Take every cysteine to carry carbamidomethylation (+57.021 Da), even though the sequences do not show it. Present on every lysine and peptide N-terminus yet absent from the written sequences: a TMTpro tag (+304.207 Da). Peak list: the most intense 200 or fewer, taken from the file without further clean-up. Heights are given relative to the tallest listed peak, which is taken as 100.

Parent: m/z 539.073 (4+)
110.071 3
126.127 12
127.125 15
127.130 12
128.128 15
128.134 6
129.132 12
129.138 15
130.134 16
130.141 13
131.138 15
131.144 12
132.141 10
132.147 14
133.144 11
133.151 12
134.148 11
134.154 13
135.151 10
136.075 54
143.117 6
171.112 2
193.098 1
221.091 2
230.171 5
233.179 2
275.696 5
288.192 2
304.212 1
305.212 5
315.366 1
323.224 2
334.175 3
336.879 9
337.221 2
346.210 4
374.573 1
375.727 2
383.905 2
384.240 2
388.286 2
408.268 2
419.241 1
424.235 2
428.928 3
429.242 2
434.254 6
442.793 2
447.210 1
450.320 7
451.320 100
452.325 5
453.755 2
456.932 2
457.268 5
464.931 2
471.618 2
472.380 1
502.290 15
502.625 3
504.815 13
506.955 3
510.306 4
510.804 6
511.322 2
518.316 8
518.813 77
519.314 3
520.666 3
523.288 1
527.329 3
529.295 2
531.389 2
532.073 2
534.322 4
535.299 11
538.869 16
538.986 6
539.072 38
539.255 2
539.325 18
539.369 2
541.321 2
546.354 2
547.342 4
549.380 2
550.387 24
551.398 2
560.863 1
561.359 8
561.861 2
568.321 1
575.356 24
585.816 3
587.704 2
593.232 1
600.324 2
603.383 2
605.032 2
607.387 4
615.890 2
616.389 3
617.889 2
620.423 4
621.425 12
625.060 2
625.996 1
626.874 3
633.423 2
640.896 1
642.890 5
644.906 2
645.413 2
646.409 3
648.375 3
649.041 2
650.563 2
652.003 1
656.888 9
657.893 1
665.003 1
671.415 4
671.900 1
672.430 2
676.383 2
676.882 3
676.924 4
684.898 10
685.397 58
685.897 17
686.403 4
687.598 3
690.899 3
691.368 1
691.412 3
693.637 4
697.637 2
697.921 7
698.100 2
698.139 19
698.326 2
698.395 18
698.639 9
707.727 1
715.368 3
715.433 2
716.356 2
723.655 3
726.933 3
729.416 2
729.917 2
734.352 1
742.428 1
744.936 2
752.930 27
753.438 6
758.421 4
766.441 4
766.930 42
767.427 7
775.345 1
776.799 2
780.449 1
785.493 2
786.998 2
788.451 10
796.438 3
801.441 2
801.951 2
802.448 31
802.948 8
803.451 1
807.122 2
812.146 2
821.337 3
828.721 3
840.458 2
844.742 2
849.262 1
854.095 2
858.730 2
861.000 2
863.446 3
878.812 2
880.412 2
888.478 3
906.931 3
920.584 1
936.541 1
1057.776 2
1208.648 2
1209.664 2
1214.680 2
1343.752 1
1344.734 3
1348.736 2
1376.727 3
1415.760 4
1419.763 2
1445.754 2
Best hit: ELVRPHIYGYAVK
Estimated probability: 99%
Monoisotopic mass: 2152.2654 Da | Matched intensity: 64% | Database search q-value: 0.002 | From protein: Thiol S-methyltransferase TMT1A (TMT1A, Q9H8H3) | Protein positions: 232-244 | Residues the ladder does not order: P5-H6
Peak assignments:
  451.320 y1
  518.813 b6^2
  685.397 b9^2
  136.075 imm. Y
  766.930 b10^2
  539.072 precursor^4
  802.448 b11^2
  575.356 b7^2
  550.387 y2
  539.325 precursor^4 isotope
  685.897 b9^2 isotope
  130.134 reporter
  128.128 reporter
  127.125 reporter
  129.138 reporter
  131.138 reporter
  132.147 reporter
  134.154 reporter
  130.141 reporter
  127.130 reporter
  131.144 reporter
  621.425 y3
  129.132 reporter
  133.151 reporter
  126.127 reporter
  535.299 b11^3
  134.148 reporter
  133.144 reporter
  132.141 reporter
  135.151 reporter
  656.888 b8^2
  802.948 b11^2 isotope
  767.427 b10^2 isotope
  128.134 reporter
  434.254 b1
  143.117 internal AV-CO
  452.325 y1 isotope
  305.212 cleaved tag
  457.268 b9^3
  275.696 y2^2
  510.306 b6-NH3^2
  547.342 b2
  346.210 b6^3
  686.403 b9^2 2nd isotope
  758.421 b10-NH3^2
  519.314 b6^2 isotope
  110.071 imm. H
  676.882 b9-NH3^2
  334.175 internal IYG
  646.409 b3
  648.375 b8-NH3^2
  221.091 internal YG
  384.240 b7^3 isotope
  383.905 b7^3
  171.112 internal AV
  676.383 y9^2
  803.451 b11^2 2nd isotope
  193.098 internal YG-CO
  568.321 b12^3

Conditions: Sample origin: Homo sapiens. Sample details: run type: fraction series; material: spinal cord tissue; extract: high-pH reversed-phase peptide fraction; fraction: 23. Proteins were subjected to digestion with trypsin. MS instrument: Orbitrap Astral | fragmentation: HCD.